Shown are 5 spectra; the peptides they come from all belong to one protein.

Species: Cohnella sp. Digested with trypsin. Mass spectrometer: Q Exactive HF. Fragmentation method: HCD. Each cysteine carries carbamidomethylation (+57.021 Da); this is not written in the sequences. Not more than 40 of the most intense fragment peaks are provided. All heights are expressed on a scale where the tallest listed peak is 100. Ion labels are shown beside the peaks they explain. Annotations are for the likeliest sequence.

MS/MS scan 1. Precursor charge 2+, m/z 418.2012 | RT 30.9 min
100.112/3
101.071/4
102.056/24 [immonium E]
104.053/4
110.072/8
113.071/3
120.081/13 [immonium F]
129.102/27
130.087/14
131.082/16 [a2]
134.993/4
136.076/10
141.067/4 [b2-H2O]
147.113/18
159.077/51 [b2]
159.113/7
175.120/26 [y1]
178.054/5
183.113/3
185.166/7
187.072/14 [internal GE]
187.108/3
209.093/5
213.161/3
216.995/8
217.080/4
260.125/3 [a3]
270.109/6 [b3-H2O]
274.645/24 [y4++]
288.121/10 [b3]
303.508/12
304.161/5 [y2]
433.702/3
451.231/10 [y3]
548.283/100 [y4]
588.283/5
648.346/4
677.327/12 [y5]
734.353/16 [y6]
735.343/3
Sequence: TGEPFER - very strong, 99%

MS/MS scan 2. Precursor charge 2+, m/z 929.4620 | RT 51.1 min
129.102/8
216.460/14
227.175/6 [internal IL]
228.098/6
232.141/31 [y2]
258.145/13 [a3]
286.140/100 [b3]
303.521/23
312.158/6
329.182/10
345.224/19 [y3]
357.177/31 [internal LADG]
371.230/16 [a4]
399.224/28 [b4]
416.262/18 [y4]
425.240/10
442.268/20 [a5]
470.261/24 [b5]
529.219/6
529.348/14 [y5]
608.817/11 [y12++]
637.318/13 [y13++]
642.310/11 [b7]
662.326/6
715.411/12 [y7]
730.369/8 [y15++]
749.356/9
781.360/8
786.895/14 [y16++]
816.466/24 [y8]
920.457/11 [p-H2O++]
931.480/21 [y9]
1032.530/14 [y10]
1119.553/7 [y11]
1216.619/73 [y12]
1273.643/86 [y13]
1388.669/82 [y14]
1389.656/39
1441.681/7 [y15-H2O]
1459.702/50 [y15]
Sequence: GDILADGPSTDTGELALGR - very strong, 99%

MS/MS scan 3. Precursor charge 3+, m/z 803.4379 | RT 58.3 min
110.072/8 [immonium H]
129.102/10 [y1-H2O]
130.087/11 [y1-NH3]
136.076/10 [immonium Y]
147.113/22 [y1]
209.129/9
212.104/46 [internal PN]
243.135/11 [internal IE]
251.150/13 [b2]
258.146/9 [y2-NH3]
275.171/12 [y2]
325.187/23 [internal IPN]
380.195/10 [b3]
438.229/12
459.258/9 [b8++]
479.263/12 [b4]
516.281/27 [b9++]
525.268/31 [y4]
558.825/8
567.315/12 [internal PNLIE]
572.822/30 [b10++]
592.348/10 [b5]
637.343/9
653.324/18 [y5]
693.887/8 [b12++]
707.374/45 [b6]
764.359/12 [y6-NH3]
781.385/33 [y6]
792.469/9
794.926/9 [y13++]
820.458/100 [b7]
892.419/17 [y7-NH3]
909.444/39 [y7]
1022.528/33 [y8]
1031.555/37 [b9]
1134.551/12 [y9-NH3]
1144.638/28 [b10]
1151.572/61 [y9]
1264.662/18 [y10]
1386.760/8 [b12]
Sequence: IHEVLDIPNLIEIQQQSYQK - very strong, 99%

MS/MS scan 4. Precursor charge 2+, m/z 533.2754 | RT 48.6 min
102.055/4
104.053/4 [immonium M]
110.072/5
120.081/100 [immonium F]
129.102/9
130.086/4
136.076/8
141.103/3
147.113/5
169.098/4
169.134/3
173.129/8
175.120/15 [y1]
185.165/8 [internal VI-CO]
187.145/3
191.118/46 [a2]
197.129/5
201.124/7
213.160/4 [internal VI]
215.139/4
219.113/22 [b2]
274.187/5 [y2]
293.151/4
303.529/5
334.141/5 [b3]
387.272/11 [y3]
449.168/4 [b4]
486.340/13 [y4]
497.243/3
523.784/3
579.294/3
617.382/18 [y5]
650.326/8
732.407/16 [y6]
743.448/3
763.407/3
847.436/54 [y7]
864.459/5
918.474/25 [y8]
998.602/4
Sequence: FADDMVIVR - very strong, 99%

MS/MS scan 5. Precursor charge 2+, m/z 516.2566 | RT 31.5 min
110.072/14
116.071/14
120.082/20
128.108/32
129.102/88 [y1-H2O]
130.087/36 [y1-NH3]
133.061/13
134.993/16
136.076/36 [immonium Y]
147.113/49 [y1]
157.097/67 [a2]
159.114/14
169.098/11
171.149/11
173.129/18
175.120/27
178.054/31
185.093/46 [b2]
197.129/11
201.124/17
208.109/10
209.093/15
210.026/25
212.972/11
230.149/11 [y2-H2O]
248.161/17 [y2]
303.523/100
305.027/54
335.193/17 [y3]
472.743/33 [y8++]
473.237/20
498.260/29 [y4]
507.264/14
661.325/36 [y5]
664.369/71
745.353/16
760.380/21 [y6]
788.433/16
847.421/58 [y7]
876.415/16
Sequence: SPSVYYSTK - very strong, 99%

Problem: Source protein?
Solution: DNA-directed RNA polymerase subunit beta (rpoB, A0ABT6T956, Cohnella hashimotonis).

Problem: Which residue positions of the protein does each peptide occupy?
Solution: IHEVLDIPNLIEIQQQSYQK (19-38), SPSVYYSTK (140-148), FADDMVIVR (584-592), GDILADGPSTDTGELALGR (739-757), TGEPFER (1022-1028).

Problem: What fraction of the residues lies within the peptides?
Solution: Covered residues: 64/1180 (5%).